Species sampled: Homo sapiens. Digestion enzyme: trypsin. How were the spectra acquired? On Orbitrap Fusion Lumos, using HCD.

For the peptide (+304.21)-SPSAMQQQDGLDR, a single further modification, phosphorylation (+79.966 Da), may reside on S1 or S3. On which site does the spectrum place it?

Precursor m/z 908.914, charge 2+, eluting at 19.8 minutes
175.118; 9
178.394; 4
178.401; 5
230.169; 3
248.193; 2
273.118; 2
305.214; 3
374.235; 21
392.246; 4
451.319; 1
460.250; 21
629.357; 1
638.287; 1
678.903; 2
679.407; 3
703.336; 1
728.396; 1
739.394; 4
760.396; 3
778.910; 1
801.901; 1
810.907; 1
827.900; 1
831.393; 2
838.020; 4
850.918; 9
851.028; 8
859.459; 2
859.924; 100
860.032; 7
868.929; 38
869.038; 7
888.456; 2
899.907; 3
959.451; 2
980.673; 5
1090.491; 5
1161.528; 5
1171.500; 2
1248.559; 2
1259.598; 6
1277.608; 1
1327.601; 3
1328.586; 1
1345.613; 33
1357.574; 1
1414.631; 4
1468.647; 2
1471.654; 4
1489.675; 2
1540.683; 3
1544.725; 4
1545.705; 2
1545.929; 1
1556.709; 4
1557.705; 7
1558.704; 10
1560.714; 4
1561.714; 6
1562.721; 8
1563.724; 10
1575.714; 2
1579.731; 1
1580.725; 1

ion(s): y11+ at 1248.559 and y12+ at 1345.613 | fits: S1 | does not fit: S3. The residue carrying it is S1: (+304.21)-S(+79.97)PSAMQQQDGLDR.

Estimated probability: 0.99
Fragment annotation:
175.118 y1+ +R
460.250 y4+ +GLD
703.336 y6+ +QD
831.393 y7+ +Q
959.451 y8+ +Q
1090.491 y9+ +M
1161.528 y10+ +A
1248.559 y11+ +S
1345.613 y12+ +P
1357.574 b9+
273.118 y2-NH3+
1327.601 y12-H2O+
1328.586 y12-NH3+
638.287 b3-H2O+
629.357 b4-H3PO4+
760.396 b5-H3PO4+
888.456 b6-H3PO4+
1259.598 b9-H3PO4+
1544.725 b12-H3PO4+
859.924 parent-H3PO4++
899.907 parent-H2O++
305.214 cleaved tag